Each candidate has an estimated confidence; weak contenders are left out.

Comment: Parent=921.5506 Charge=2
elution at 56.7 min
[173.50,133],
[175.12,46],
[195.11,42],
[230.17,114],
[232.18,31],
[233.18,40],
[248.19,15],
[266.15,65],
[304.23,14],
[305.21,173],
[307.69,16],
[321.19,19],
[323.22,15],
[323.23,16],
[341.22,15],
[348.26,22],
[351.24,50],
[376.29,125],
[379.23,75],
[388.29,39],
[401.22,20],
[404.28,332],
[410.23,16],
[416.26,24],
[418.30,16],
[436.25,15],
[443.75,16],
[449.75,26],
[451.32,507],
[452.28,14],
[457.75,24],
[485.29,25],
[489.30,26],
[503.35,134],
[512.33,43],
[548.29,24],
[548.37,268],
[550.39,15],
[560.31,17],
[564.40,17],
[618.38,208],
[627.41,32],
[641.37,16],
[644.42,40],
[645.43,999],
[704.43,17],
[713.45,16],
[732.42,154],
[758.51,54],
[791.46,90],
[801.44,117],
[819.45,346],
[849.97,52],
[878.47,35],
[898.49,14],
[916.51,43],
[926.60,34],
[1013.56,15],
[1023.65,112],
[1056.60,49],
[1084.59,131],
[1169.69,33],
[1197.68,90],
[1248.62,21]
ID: [TMTpro]-VVDNSPPALPPK[TMTpro]
Confidence in the match: 0.99
Other contenders: n/a
Modified residues: a TMTpro tag on the N-terminus and a TMTpro tag on K12 | Calculated mass: 1841.0908 Da | Mass error: -2.2 ppm | Intensity explained: 80% | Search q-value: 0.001
Fragment ions:
[173.50,133] [unknown],
[175.12,46] [unknown],
[195.11,42] [internal-PP],
[230.17,114] [unknown],
[232.18,31] [unknown],
[233.18,40] [unknown],
[248.19,15] [unknown],
[266.15,65] [internal-PPA],
[304.23,14] [unknown],
[305.21,173] [whole tag],
[307.69,16] [unknown],
[321.19,19] [unknown],
[323.22,15] [unknown],
[323.23,16] [unknown],
[341.22,15] [unknown],
[348.26,22] [unknown],
[351.24,50] [unknown],
[376.29,125] [a1],
[379.23,75] [internal-PPAL],
[388.29,39] [unknown],
[401.22,20] [unknown],
[404.28,332] [b1],
[410.23,16] [unknown],
[416.26,24] [unknown],
[418.30,16] [unknown],
[436.25,15] [unknown],
[443.75,16] [unknown],
[449.75,26] [unknown],
[451.32,507] [y1],
[452.28,14] [unknown],
[457.75,24] [unknown],
[485.29,25] [unknown],
[489.30,26] [unknown],
[503.35,134] [b2],
[512.33,43] [y7^2+],
[548.29,24] [unknown],
[548.37,268] [y2],
[550.39,15] [unknown],
[560.31,17] [unknown],
[564.40,17] [unknown],
[618.38,208] [b3],
[627.41,32] [y3-H2O],
[641.37,16] [unknown],
[644.42,40] [unknown],
[645.43,999] [y3],
[704.43,17] [a4],
[713.45,16] [unknown],
[732.42,154] [b4],
[758.51,54] [y4],
[791.46,90] [a5],
[801.44,117] [b5-H2O],
[819.45,346] [b5],
[849.97,52] [unknown],
[878.47,35] [unknown],
[898.49,14] [b6-H2O],
[916.51,43] [b6],
[926.60,34] [y6],
[1013.56,15] [b7],
[1023.65,112] [y7],
[1056.60,49] [a8],
[1084.59,131] [b8],
[1169.69,33] [a9],
[1197.68,90] [b9],
[1248.62,21] [unknown]

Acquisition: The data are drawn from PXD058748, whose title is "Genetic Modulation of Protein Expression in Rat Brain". Derived from Rattus norvegicus. Conditions of this sample: material: whole brain. The sample was digested using trypsin. MS instrument: Orbitrap Fusion | fragmentation: HCD.